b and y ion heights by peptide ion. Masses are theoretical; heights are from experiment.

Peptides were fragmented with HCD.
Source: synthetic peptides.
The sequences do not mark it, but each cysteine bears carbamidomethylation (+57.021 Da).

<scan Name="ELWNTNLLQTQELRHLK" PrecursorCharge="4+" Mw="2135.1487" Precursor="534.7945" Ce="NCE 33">
<mzs>1152.648 1024.590 923.542 871.431 797.457 795.484 758.347 746.933 689.912 666.441 644.304 633.370 576.828 553.357 543.256 512.799 462.275 429.213 398.245 397.256 333.724 260.197 243.134 147.113</mzs>
<intensities>3.5 17.6 13.1 8.5 6.6 13.3 7.1 9.9 26.5 8.0 6.5 82.9 100.0 9.7 5.7 53.9 8.5 4.7 3.4 8.4 5.0 14.8 12.8 31.4</intensities>
<annotation>"y9" "y8" "y7" "b7" "y13^2" "y6" "b6" "y12^2" "y11^2" "y5" "b5" "y10^2" "y9^2" "y4" "b4" "y8^2" "y7^2" "b3" "y6^2" "y3" "y5^2" "y2" "b2" "y1"</annotation>
</scan>

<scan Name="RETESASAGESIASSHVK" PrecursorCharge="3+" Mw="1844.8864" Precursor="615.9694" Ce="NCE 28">
<mzs>1218.560 1172.591 1105.476 1085.559 1018.444 1014.521 957.500 889.401 850.398 832.380 828.457 800.864 761.342 741.425 730.355 674.310 645.302 628.341 609.784 603.273 586.799 557.304 553.241 543.283 516.241 509.725 507.764 479.254 470.272 445.204 416.693 414.732 387.199 383.240 381.175 371.216 337.659 314.674 286.151 246.181 147.113</mzs>
<intensities>1.5 1.8 19.1 3.8 19.1 22.3 9.6 26.8 5.9 35.0 45.2 4.7 28.8 29.0 0.6 24.2 1.9 100.0 1.2 6.9 6.5 35.0 13.0 5.0 5.3 12.4 12.2 3.6 9.5 15.4 4.1 13.0 1.5 4.4 7.9 5.8 1.8 2.4 0.5 4.2 5.5</intensities>
<annotation>"b12" "y12" "b11" "y11" "b10" "y10" "y9" "b9" "b17^2" "b8" "y8" "b16^2" "b7" "y7" "y15^2" "b6" "b13^2" "y6" "b12^2" "b5" "y12^2" "y5" "b11^2" "y11^2" "b4" "b10^2" "y10^2" "y9^2" "y4" "b9^2" "b8^2" "y8^2" "b3" "y3" "b7^2" "y7^2" "b6^2" "y6^2" "b2" "y2" "y1"</annotation>
</scan>

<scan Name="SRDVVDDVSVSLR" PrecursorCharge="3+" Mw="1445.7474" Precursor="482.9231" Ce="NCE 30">
<mzs>973.458 890.458 886.427 787.358 775.431 672.331 660.404 561.336 557.304 474.303 458.236 394.183 375.235 359.167 336.669 288.203 244.140 175.119</mzs>
<intensities>1.7 6.4 8.0 92.9 2.1 16.1 8.1 100.0 15.6 23.1 20.0 3.8 34.1 2.5 1.5 5.1 1.6 12.4</intensities>
<annotation>"b9" "y8" "b8" "b7" "y7" "b6" "y6" "y5" "b5" "y4" "b4" "b7^2" "y3" "b3" "b6^2" "y2" "b2" "y1"</annotation>
</scan>